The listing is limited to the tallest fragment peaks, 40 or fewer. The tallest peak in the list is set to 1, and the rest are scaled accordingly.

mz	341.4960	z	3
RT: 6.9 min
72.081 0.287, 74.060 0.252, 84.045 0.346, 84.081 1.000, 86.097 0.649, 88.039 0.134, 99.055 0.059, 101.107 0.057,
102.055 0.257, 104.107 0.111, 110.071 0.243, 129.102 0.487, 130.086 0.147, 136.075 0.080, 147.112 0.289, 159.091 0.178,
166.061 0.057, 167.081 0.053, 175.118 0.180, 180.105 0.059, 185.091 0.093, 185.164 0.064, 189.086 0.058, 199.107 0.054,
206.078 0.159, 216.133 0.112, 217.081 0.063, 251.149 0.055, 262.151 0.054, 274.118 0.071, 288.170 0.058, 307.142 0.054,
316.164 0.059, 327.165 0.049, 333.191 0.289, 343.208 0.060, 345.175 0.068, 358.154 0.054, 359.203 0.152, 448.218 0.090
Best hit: KSEETDWK
Probability correct: 99%
Modified residues: none; Calculated mass: 1021.4716 Da; Explained intensity: 58%; Backbone bonds with an ion: 5 of 7; From protein: Titin (Ttn, A2ASS6); Taxon: Mus musculus; Neutral mass: 1021.466 Da
Marked peaks: [(74.06, "y1²⁺"), (84.05, "imm. E-H2O"), (84.08, "imm. K-NH3"), (88.04, "imm. D"), (101.11, "a1"), (102.06, "imm. E"), (129.10, "y1-H2O"), (130.09, "y1-NH3"), (147.11, "y1"), (159.09, "imm. W"), (199.11, "b2-NH3"), (216.13, "b2"), (316.16, "y2-NH3"), (327.17, "b3-H2O"), (333.19, "y2"), (345.18, "b3"), (448.22, "y3")]

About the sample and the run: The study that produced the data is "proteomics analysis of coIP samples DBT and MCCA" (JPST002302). The sample originates from Mus musculus. The sample: genotype: wild type; treatment: anti-MCCA antibody pull-down. The proteins underwent trypsin digestion. Instrument and fragmentation method: Q Exactive, HCD.